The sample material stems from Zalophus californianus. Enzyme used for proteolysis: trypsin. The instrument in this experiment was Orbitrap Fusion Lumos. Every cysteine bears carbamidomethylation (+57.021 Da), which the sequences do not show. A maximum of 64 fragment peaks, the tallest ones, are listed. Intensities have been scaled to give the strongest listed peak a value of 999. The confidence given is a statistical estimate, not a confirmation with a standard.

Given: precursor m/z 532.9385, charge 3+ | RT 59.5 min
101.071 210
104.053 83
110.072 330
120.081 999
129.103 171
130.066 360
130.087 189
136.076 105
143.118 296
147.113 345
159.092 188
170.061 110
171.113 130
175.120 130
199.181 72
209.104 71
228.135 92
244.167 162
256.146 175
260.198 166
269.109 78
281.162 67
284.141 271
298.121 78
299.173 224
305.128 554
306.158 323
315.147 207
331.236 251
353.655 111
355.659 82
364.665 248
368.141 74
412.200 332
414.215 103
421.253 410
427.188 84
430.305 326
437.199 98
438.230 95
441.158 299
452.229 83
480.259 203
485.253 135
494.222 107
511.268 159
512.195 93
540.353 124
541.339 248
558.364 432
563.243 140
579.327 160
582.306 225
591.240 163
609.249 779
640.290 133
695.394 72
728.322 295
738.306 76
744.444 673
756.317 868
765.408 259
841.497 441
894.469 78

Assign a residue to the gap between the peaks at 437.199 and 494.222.
Measured gap 57.023 versus residue mass 57.021: a match to glycine (G).

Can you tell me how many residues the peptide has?
The peptide has 14 residues.

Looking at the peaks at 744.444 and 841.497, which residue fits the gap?
The observed gap, 97.053, agrees with the residue mass of proline (P), 97.053.

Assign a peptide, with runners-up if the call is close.
PAHMGDFPWQVAIK (0.99)

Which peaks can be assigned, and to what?
ion	m/z
y1	147.113
y2	260.198
y3	331.236
y4	430.305
y5	558.364
y6	744.444
y7	841.497
y7++	421.253
b3	306.158
b4	437.199
b5	494.222
b6	609.249
b6++	305.128
b7	756.317
b8++	427.188
y1-H2O	129.103
y1-NH3	130.087
y5-NH3	541.339
b6-H2O	591.240
b7-H2O	738.306
a7	728.322
internal VA-CO	143.118
internal VA	171.113
internal AH	209.104
internal QV	228.135
internal PW-CO	256.146
internal HM	269.109
internal PW	284.141
internal QVA	299.173
internal WQ	315.147
internal PWQ	412.200
internal WQV	414.215
internal HMGD	441.158
internal WQVA	485.253
internal PWQV	511.268
internal PWQVA	582.306
internal PWQVAI	695.394
Q immonium	101.071
M immonium	104.053
H immonium	110.072
F immonium	120.081
W immonium	159.092

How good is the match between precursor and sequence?
The computed m/z is 532.9379; the error is therefore +1.1 ppm.

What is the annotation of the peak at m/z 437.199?
m/z 437.199 = b4; the first 4 residues (PAHM), charge 1+.

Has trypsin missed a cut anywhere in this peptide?
There are none.